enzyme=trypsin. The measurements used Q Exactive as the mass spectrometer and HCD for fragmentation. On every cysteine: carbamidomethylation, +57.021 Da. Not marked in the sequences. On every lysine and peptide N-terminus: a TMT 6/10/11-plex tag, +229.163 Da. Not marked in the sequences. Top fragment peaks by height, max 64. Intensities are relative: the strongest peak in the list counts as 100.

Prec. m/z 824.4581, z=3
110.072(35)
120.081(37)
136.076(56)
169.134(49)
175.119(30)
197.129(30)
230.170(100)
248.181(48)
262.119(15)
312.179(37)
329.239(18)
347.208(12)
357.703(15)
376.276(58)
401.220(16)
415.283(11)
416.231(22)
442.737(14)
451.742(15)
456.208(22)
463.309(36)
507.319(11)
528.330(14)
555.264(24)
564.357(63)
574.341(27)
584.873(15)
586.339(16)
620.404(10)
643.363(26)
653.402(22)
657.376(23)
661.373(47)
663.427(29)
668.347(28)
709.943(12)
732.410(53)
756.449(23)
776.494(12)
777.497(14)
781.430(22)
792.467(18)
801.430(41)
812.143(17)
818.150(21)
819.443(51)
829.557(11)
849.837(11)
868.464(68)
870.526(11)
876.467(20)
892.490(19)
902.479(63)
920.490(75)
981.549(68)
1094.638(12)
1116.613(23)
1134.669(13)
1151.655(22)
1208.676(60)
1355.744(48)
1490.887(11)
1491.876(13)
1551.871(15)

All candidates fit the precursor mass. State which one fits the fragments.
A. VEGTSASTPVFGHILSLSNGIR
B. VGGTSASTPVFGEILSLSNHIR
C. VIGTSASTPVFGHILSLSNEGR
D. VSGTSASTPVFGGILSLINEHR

Chosen: D (VSGTSASTPVFGGILSLINEHR). b and y ions with a match: 3 for A, 2 for B, 2 for C and 19 for D.

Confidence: 0.99
Ions assigned:
110.072: H immonium
120.081: F immonium
169.134: internal PV-CO
175.119: y1
197.129: internal PV
230.170: intact tag
262.119: internal FGG
312.179: y2
329.239: b1
401.220: internal PVFG
555.264: y4
574.341: b4
643.363: b5-H2O
661.373: b5
668.347: y5
732.410: b6
781.430: y6
801.430: b7-H2O
819.443: b7
868.464: y7
892.490: a8
902.479: b8-H2O
920.490: b8
981.549: y8
1094.638: y9
1116.613: b10
1151.655: y10
1208.676: y11
1355.744: y12
1551.871: y14